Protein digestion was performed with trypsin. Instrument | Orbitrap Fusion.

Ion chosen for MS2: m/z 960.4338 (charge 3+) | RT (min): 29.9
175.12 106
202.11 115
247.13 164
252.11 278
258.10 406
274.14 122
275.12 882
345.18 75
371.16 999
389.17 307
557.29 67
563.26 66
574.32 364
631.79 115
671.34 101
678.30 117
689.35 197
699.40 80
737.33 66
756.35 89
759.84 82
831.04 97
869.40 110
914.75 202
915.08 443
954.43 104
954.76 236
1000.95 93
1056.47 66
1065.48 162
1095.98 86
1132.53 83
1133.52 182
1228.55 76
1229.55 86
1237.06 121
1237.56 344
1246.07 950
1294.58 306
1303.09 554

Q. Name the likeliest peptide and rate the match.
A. HHNPQHQQYANYVHSFSDDGRWR
Posterior probability: 0.99

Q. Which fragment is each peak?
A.
m/z 175.12: y(1)+
m/z 574.32: y(4)+
m/z 689.35: y(5)+
m/z 345.18: y(5)++
m/z 563.26: y(9)++
m/z 631.79: y(10)++
m/z 1000.95: y(16)++
m/z 1133.52: y(18)++
m/z 1246.07: y(20)++
m/z 831.04: y(20)+++
m/z 1303.09: y(21)++
m/z 914.75: y(22)+++
m/z 275.12: b(2)+
m/z 389.17: b(3)+
m/z 678.30: b(11)++
m/z 759.84: b(12)++
m/z 1095.98: b(18)++
m/z 557.29: y(4)-NH3+
m/z 671.34: y(5)-H2O+
m/z 1056.47: y(17)-NH3++
m/z 1237.06: y(20)-H2O++
m/z 1237.56: y(20)-NH3++
m/z 1294.58: y(21)-NH3++
m/z 371.16: b(3)-H2O+
m/z 247.13: a(2)+
m/z 954.43: precursor-H2O+++
m/z 954.76: precursor-NH3+++
m/z 252.11: internal-HN
m/z 915.08: y(22)+++ 13C